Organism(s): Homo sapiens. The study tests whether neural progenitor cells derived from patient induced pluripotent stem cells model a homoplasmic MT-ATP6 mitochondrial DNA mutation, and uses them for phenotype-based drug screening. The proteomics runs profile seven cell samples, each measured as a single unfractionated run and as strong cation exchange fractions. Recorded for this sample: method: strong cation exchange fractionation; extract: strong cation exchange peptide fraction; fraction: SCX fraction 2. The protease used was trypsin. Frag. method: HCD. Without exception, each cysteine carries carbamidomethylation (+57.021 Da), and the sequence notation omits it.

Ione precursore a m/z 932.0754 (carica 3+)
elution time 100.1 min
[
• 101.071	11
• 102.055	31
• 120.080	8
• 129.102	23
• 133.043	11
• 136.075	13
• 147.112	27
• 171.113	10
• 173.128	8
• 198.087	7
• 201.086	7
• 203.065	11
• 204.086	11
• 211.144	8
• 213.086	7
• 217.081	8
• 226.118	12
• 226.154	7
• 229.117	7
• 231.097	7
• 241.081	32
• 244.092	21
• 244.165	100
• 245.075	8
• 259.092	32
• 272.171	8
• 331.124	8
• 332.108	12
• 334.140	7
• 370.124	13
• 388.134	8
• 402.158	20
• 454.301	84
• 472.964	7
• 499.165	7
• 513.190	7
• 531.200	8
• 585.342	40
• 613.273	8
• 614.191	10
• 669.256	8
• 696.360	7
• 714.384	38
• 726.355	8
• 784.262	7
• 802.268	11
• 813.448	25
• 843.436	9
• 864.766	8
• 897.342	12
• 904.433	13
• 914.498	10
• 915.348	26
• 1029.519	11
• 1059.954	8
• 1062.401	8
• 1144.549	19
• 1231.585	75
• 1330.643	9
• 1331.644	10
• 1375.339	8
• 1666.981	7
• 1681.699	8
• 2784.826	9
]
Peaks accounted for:
147.112 y1 +K
244.165 y2 +P
454.301 y4 +PL
585.342 y5 +M
714.384 y6 +E
813.448 y7 +V
914.498 y8 +T
1029.519 y9 +D
1144.549 y10 +D
1231.585 y11 +S
1330.643 y12 +V
259.092 b2 +EE
388.134 b3 +E
1062.401 b9
129.102 y1-H2O
226.154 y2-H2O
241.081 b2-H2O
370.124 b3-H2O
499.165 b4-H2O
614.191 b5-H2O
802.268 b7-H2O
915.348 b8-H2O
102.055 a1
231.097 a2
201.086 EA internal
203.065 DS internal
211.144 PL internal
217.081 DT internal
229.117 VE internal
244.092 DQ internal
245.075 ED internal
331.124 SDQ internal
332.108 EDS internal
402.158 ASDQ internal
101.071 Q immonium
1331.644 y12 isotope
ID: EEEEDSTIEASDQVSDDTVEMPLPK via the M+1 peak (good, 90%)
PTMs: none; Cleavages seen: 14 of 24; Organism: Homo sapiens